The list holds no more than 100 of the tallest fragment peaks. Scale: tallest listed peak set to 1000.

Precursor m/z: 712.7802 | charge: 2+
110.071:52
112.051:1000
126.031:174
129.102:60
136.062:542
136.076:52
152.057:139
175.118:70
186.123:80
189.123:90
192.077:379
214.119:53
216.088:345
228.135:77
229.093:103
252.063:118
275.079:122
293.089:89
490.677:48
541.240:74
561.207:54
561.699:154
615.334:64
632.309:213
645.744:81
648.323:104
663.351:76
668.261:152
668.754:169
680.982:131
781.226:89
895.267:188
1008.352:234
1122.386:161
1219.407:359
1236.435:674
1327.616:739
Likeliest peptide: AM[Oxidation]HS[Phospho]EENLNNVA (98%)
Elemental formula: C53H86N17O25PS
Calculated monoisotopic mass: 1423.5439 Da
Precursor mass error: +1.4 ppm
Bond coverage: 6 of 11
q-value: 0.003
Protein: Protein unc-93 homolog A (A0A913WXR4)
Protein positions: 501-512
Protein's organism: Exaiptasia diaphana
Measured neutral mass: 1423.546 Da
Order not fixed by the main ion series: A1-E6
Ions assigned: 110.071: H immonium, 189.123: y2, 561.699: b9²⁺, 668.261: b11²⁺, 668.754: y11-NH3²⁺, 781.226: b6, 895.267: b7, 1008.352: b8, 1122.386: b9, 1219.407: b10-NH3, 1236.435: b10

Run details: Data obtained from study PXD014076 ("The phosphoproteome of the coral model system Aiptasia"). Sample species: Exaiptasia diaphana. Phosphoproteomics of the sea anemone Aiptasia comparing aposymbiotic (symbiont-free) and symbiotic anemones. Urea lysis, FASP trypsin/Lys-C digestion, high pH reversed-phase fractionation, TiO2 phosphopeptide enrichment, nanoLC on C18 with Q Exactive HF (DDA) or Orbitrap Fusion Lumos (DIA). Experimental condition: material: whole anemones; extract: TiO2 phosphopeptide enrichment after high pH fractionation. Cleaved with trypsin. Where isotope peaks gave a fragment's charge, it was converted to its singly charged m/z.